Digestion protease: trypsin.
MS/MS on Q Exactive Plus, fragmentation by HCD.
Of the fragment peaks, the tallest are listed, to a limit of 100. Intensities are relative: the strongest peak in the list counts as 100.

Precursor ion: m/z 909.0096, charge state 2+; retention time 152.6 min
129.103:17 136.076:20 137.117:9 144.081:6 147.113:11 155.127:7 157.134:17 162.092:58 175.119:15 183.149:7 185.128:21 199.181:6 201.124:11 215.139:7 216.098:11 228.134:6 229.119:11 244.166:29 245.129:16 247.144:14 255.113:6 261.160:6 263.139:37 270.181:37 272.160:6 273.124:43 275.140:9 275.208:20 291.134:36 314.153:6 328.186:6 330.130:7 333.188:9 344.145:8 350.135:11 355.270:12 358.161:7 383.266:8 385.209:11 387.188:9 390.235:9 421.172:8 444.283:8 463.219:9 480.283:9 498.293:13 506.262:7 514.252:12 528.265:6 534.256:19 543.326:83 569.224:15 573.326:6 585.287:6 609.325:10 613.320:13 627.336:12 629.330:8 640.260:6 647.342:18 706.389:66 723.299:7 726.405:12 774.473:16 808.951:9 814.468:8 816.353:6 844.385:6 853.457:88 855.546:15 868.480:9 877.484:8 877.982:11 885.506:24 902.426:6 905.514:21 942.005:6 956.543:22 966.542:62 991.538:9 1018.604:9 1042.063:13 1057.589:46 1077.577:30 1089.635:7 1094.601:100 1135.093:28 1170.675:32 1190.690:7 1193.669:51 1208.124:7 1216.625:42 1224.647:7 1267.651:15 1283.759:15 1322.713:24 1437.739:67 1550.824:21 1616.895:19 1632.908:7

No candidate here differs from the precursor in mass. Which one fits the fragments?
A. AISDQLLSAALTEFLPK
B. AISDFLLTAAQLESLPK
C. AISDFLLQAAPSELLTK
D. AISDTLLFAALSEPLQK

B; AISDFLLTAAQLESLPK. The matched b and y ions number 6 for A, 15 for B, 10 for C and 8 for D.

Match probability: 99%
Annotation: 147.113 y1+ | 244.166 y2+ | 444.283 y4+ | 573.326 y5+ | 814.468 y7+ | 885.506 y8+ | 956.543 y9+ | 1057.589 y10+ | 1170.675 y11+ | 1283.759 y12+ | 185.128 b2+ | 272.160 b3+ | 387.188 b4+ | 534.256 b5+ | 647.342 b6+ | 129.103 y1-H2O+ | 868.480 y8-NH3+ | 629.330 b6-H2O+ | 157.134 a2+ | 506.262 a5+